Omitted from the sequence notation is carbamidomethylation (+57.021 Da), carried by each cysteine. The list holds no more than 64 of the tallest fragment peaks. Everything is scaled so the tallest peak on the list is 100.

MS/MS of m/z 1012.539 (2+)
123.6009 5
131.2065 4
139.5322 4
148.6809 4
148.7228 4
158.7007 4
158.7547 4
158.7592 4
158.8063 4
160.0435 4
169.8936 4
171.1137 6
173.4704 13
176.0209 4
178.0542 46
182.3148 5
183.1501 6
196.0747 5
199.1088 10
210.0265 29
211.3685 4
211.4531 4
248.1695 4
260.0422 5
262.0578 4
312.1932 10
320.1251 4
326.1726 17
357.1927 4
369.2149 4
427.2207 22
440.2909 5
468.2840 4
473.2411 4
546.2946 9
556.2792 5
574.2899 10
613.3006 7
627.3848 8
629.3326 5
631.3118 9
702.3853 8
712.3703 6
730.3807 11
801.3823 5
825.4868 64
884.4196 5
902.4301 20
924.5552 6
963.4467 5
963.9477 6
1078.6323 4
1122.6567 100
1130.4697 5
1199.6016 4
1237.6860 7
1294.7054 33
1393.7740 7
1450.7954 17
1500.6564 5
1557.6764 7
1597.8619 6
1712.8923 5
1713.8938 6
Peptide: TPIDFGVGDPTVPTPEIIR
Confidence: 0.99
Chemical formula: C92H146N22O29; Share of listed intensity explained: 65%; Bonds covered: 11 of 18; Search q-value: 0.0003; Species: Kuenenia stuttgartiensis; Specificity: one end was not made by the enzyme
Interpreted peaks:
mz,ion
171.11,a_2
199.11,b_2
312.19,b_3
320.13,int. DFG
326.17,int. PID
427.22,b_4
473.24,int. PIDF
546.29,a_5
556.28,b_5-H2O
574.29,b_5
613.30,b_6-H2O
627.38,y_5
629.33,int. PIDFGV
631.31,b_6
702.39,a_7
712.37,b_7-H2O
730.38,b_7
825.49,y_7
884.42,b_9-H2O
902.43,b_9
924.56,y_8
1122.66,y_10
1199.60,b_12
1237.69,y_11
1294.71,y_12
1393.77,y_13
1450.80,y_14
1597.86,y_15
1712.89,y_16
1713.89,y_16 isotope

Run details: The origin of the sample is Candidatus Kuenenia stuttgartensis. Sample conditions: run type: fraction series; strain: CSTR1; material: cell extract; extract: size exclusion fraction F17 (0.5 mL); fraction: F17. Proteins were proteolysed with trypsin. Precursors were fragmented using HCD; instrument: Orbitrap Fusion.